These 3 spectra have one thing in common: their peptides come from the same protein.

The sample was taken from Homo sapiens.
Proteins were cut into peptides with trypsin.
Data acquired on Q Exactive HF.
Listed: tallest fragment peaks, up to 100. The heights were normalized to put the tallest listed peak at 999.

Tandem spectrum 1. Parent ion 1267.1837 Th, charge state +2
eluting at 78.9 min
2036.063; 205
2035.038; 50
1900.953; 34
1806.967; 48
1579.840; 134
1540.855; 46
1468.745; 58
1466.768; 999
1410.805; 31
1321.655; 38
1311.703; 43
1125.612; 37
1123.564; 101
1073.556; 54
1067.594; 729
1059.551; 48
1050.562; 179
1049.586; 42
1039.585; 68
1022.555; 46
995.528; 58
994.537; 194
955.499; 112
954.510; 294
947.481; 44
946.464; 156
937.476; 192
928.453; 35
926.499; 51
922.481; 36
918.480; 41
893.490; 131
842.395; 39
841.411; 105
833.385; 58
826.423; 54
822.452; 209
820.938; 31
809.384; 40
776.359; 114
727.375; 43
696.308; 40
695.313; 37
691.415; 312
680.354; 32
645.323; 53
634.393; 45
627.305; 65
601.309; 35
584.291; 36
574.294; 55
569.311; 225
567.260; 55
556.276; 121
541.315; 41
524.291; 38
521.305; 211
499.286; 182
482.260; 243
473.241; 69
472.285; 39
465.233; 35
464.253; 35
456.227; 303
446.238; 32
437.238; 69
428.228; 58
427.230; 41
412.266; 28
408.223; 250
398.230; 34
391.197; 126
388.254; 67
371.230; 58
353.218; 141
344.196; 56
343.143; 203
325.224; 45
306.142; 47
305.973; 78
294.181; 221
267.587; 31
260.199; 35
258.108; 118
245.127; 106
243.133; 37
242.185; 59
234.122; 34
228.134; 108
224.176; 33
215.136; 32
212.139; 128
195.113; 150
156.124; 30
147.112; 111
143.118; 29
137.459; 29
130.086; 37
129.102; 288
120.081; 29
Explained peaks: 147.112 [y1 +K] | 294.181 [y2 +F] | 408.223 [y3 +N] | 521.305 [y4 +L] | 634.393 [y5 +L] | 691.415 [y6 +G] | 822.452 [y7 +M] | 893.490 [y8 +A] | 994.537 [y9 +T] | 1123.564 [y10 +E] | 1466.768 [y13 +PFV] | 1579.840 [y14 +I] | 1806.967 [y16 +NL] | 2035.038 [y18 +PM] | 242.185 [b2 +KL] | 371.230 [b3 +E] | 499.286 [b4 +Q] | 727.375 [b6 +PM] | 841.411 [b7 +N] | 954.510 [b8 +L] | 1067.594 [b9 +I] | 1311.703 [b11 +PF] | 1410.805 [b12 +V] | 820.938 [b14++ +ET] | 129.102 [y1-H2O] | 130.086 [y1-NH3] | 391.197 [y3-NH3] | 1073.556 [y19-NH3++] | 224.176 [b2-H2O] | 353.218 [b3-H2O] | 482.260 [b4-NH3] | 937.476 [b8-NH3] | 1049.586 [b9-H2O] | 1050.562 [b9-NH3] | 215.136 [internal LE-CO] | 228.134 [internal NL] | 243.133 [internal LE] | 245.127 [internal PF] | 258.108 [internal EQ] | 343.143 [internal PMN] | 344.196 [internal PFV] | 456.227 [internal PMNL] | 473.241 [internal PFVE] | 569.311 [internal PMNLI] | 645.323 [internal PFVETA] | 120.081 [immonium F]
Best match: KLEQPMNLIPFVETAMGLLNFK - almost certain, 99%

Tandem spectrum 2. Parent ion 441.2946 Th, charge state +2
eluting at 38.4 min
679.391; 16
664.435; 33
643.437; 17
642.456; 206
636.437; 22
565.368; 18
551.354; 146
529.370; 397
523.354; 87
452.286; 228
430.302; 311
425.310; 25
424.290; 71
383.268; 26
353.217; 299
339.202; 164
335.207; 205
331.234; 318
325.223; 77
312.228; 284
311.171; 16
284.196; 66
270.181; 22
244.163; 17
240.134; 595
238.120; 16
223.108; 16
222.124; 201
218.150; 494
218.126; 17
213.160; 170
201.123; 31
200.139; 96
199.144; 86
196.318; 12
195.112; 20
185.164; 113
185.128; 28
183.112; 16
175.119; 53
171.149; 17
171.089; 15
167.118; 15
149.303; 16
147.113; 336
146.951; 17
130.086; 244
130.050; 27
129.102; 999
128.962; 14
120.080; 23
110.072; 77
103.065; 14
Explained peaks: 147.113 [y1 +K] | 218.150 [y2 +A] | 331.234 [y3 +I] | 430.302 [y4 +V] | 529.370 [y5 +V] | 642.456 [y6 +I] | 240.134 [b2 +[Gln->pyro-Glu]-QK] | 353.217 [b3 +I] | 452.286 [b4 +V] | 551.354 [b5 +V] | 664.435 [b6 +I] | 129.102 [y1-H2O] | 130.086 [y1-NH3] | 200.139 [y2-H2O] | 201.123 [y2-NH3] | 222.124 [b2-H2O] | 223.108 [b2-NH3] | 335.207 [b3-H2O] | 325.223 [a3] | 424.290 [a4] | 171.149 [internal VV-CO] | 185.128 [internal IA] | 185.164 [internal IV-CO] | 199.144 [internal VV] | 213.160 [internal IV] | 284.196 [internal VIA] | 312.228 [internal IVV] | 383.268 [internal VVIA] | 425.310 [internal IVVI]
Best match: [Gln->pyro-Glu]-QKIVVIAK - almost certain, 99%

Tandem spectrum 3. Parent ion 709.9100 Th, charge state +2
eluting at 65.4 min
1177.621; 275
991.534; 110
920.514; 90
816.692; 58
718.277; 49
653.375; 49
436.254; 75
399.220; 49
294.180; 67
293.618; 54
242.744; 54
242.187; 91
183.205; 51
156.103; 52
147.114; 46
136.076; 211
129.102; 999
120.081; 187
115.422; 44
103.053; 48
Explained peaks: 147.114 [y1 +K] | 294.180 [y2 +F] | 436.254 [y4 +AA] | 920.514 [y8] | 991.534 [y9 +A] | 1177.621 [y10 +W] | 653.375 [y11++ +K] | 242.187 [b2 +IK] | 129.102 [y1-H2O] | 120.081 [immonium F]
Best match: IKWAEELIAAFK - highly likely, 90%

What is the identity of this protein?
Citramalyl-CoA lyase, mitochondrial (CLYBL, Q8N0X4).

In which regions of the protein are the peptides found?
KLEQPMNLIPFVETAMGLLNFK (159-180), QKIVVIAK (227-234), IKWAEELIAAFK (291-302).

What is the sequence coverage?
The coverage comes to 42 of 340 residues, or 12%.